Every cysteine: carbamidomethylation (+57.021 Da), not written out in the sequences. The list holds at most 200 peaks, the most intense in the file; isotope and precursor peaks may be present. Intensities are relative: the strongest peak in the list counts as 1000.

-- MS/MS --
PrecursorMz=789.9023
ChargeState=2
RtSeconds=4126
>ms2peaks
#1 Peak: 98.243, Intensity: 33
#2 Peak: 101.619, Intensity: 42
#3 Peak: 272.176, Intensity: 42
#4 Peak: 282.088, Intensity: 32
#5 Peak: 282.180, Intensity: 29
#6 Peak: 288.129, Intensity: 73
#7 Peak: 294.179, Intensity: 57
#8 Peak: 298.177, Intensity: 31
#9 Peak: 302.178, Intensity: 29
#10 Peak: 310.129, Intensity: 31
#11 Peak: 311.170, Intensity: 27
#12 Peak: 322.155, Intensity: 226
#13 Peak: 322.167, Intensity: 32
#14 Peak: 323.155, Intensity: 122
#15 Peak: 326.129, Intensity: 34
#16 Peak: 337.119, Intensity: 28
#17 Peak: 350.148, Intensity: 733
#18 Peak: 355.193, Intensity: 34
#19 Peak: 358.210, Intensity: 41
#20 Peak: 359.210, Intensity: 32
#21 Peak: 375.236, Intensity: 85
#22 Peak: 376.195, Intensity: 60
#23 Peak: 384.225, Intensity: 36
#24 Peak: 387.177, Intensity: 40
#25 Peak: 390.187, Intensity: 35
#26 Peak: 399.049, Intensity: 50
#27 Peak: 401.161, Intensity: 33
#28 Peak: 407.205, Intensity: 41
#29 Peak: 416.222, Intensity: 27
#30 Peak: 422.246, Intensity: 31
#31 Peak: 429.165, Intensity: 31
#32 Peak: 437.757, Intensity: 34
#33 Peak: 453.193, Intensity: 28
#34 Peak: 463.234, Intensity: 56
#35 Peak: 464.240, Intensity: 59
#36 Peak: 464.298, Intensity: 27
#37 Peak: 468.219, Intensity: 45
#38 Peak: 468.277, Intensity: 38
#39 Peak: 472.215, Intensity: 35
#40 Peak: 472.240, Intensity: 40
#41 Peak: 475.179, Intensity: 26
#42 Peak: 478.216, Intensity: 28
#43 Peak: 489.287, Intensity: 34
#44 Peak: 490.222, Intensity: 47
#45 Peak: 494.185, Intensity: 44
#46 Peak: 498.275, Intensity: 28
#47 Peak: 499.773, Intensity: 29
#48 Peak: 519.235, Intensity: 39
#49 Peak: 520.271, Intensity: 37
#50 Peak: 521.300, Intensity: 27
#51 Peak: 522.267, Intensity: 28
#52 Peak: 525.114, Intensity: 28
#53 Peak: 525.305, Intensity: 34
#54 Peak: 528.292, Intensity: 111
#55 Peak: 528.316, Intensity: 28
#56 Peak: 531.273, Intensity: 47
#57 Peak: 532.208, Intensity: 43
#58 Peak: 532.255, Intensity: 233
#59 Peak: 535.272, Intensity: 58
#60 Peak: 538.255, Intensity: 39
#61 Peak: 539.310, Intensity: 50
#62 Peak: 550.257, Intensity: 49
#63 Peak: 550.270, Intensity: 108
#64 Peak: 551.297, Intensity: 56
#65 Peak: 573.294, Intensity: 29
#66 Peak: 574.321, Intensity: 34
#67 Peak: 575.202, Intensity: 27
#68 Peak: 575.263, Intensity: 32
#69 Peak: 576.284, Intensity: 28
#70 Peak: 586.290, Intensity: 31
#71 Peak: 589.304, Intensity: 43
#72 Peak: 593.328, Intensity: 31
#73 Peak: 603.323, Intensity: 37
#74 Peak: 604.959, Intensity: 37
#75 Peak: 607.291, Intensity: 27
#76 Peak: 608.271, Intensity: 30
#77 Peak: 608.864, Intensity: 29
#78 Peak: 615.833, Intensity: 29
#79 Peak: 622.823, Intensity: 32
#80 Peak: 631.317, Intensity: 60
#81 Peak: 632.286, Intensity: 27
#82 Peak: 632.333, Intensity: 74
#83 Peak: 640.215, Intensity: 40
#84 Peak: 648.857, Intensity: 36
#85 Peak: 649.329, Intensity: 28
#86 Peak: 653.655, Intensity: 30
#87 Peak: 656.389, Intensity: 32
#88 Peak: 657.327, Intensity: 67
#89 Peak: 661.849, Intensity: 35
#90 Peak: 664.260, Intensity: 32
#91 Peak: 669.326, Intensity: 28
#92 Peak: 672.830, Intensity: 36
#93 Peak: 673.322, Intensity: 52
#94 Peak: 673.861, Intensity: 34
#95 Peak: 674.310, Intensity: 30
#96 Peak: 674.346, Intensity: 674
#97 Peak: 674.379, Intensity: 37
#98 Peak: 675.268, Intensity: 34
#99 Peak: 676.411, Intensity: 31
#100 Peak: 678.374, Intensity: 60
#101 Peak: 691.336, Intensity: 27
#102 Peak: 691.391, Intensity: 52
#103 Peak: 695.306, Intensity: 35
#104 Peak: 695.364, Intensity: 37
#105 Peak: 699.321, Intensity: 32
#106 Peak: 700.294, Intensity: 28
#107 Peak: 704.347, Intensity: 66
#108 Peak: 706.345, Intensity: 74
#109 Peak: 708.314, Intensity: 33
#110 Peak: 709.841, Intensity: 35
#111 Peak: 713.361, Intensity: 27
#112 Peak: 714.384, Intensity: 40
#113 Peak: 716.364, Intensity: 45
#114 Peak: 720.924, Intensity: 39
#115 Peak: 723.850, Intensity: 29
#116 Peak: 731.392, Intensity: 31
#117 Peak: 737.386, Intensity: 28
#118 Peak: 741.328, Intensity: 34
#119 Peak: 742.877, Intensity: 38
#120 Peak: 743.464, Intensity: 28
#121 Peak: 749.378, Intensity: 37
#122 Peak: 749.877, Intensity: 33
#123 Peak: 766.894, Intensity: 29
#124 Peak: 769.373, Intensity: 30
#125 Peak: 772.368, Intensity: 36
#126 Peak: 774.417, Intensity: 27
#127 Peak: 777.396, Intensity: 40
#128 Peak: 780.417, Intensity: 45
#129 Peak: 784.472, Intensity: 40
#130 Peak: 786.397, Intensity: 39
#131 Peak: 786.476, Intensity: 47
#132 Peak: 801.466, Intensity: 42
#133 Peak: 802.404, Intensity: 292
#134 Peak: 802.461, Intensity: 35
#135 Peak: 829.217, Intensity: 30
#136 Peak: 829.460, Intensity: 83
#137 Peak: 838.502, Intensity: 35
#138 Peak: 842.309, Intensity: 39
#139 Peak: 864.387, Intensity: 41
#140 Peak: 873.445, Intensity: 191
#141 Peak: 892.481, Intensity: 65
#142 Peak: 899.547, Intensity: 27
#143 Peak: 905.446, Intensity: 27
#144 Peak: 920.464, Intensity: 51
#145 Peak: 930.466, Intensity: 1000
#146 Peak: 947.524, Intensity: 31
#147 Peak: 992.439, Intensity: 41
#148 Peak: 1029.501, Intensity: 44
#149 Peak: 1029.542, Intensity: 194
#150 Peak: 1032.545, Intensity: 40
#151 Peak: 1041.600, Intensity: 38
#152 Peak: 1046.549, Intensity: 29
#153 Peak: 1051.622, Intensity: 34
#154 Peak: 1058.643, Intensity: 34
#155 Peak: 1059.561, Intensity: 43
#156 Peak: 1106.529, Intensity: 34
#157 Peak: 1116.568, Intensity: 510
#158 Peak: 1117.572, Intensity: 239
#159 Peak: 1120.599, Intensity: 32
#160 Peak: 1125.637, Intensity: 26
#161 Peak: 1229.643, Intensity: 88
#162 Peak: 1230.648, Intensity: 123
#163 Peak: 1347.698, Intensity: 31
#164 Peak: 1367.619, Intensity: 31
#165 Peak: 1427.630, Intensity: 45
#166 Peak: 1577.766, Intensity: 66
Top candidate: YWISVGAQPSDTVR
Conf.: 0.99
Lower-ranked matches: -
Molecular formula: C71H107N19O22
Precursor mass error: +4.0 ppm
Share of listed intensity explained: 48%
Source protein: Small ribosomal subunit protein bS16m (mrps16, O43020)
Residues whose order the peaks leave open: Y1-W2, P9-D11, T12-R14
Peaks accounted for:
y3 +TVR	375.236
y6 +PSD	674.346
y7 +Q	802.404
y8 +A	873.445
y9 +G	930.466
y10 +V	1029.542
y11 +S	1116.568
y12 +I	1229.643
b2 +YW	350.148
b3 +I	463.234
b4 +S	550.270
b5 +V	649.329
b6 +G	706.345
b7 +A	777.396
b8 +Q	905.446
y3-NH3	358.210
y6-NH3	657.327
b4-H2O	532.255
b5-H2O	631.317
a2	322.155
y11 isotope	1117.572
y12 isotope	1230.648

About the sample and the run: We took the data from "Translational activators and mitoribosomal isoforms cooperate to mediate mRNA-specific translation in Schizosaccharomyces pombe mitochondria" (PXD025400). The material is from Schizosaccharomyces pombe 927. Conditions of this sample: material: mitochondria; extract: anti-cMyc immunoprecipitate. Enzyme used for proteolysis: trypsin. The mass spectrometer used for acquisition was timsTOF Pro.